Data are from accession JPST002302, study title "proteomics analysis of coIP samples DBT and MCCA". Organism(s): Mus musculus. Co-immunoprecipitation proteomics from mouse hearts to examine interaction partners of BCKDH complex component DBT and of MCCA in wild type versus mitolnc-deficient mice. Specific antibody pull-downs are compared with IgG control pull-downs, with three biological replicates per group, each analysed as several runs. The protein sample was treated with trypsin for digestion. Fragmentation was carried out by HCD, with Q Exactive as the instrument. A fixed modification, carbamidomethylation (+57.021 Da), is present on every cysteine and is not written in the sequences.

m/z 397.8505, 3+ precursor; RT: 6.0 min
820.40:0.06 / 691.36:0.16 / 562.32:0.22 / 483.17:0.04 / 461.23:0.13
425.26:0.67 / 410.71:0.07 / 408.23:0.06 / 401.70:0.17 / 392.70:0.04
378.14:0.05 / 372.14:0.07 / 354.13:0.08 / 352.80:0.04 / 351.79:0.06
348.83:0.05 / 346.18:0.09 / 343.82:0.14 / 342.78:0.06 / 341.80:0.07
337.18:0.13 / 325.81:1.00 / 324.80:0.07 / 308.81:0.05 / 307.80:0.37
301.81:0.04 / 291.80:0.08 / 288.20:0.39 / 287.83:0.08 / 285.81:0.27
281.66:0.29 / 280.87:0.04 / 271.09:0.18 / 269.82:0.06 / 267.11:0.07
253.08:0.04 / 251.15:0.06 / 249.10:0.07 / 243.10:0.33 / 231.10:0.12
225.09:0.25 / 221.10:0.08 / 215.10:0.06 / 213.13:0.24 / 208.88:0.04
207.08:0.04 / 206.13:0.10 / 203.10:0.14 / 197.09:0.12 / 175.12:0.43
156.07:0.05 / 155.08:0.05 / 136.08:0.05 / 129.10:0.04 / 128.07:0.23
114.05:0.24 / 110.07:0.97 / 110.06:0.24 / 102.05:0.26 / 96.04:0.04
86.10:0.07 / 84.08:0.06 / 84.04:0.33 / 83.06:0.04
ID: [Delta:H(2)C(2)]-EDTEEHHLR
Estimated probability: 85%
Runners-up: another sequence or form (prob. 15%)
Mods: an acetaldehyde adduct on the N-terminus | Error: -1.6 ppm | Matched intensity: 61% | Backbone bonds with an ion: 8 of 8 | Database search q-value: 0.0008 | Observed mass: 1190.530 Da | Order not shown by the fragments: none
What each peak is: Imm-E-18 = 84.04, Imm-L/I = 86.10, Imm-E = 102.05, Imm-H = 110.07, a1 = 128.07, b1 = 156.07, y1 = 175.12, int TE-28 = 203.10, y3(2+) = 213.13, int TE = 231.10, a2 = 243.10, int EH-18 = 249.10, int HL = 251.15, b2-18 = 253.08, int EH = 267.11, b2 = 271.09, y4(2+) = 281.66, y2 = 288.20, y5-18(2+) = 337.18, y5(2+) = 346.18, b3-18 = 354.13, b3 = 372.14, y6-18(2+) = 401.70, y3-17 = 408.23, y6(2+) = 410.71, y3 = 425.26, y7(2+) = 461.23, b4-18 = 483.17, y4 = 562.32, y5 = 691.36, y6 = 820.40